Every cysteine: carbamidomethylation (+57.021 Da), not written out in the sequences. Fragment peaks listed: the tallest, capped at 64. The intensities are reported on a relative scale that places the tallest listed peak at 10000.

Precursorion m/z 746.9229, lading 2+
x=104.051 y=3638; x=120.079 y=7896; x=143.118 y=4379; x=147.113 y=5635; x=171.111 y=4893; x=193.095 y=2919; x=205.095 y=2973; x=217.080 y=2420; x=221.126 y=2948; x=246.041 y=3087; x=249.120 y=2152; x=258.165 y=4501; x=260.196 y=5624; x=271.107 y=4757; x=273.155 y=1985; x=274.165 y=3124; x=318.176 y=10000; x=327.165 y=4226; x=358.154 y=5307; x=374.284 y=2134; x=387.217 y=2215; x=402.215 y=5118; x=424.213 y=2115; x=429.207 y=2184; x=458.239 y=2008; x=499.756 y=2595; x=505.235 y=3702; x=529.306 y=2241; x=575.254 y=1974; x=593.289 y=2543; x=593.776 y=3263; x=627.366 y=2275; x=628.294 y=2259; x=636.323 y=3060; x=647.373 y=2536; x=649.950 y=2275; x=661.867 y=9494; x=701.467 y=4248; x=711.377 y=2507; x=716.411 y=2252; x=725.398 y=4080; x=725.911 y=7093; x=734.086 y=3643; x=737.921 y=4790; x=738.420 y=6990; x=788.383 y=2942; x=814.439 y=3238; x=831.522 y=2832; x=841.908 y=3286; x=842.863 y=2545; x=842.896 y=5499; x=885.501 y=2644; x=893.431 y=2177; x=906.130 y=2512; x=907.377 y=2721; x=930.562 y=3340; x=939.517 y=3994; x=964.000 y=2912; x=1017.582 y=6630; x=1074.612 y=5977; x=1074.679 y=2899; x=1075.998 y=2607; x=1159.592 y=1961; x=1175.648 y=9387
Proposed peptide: VAFTGSTEVGK(+43.01)LIK - 80%
Measured neutral mass: 1491.831 Da
Marked peaks:
ion	m/z
b3	318.176
y12++	661.867
y11	1175.648
Imm-F	120.079
p-NH3++	738.420
y9	1017.582
y10	1074.612
y1	147.113
y2	260.196
b2	171.111
p-H2O++	737.921
a2	143.118
y8	930.562
y10-NH3++	529.306
b5-H2O	458.239

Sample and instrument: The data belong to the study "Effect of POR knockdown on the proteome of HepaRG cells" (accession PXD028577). Sample from Homo sapiens. Conditions of this sample: strain: HepaRG; material: differentiated HepaRG cells; genotype: vector control. Proteolysis was carried out with trypsin. Instrument used: 6550 iFunnel Q-TOF LC/MS.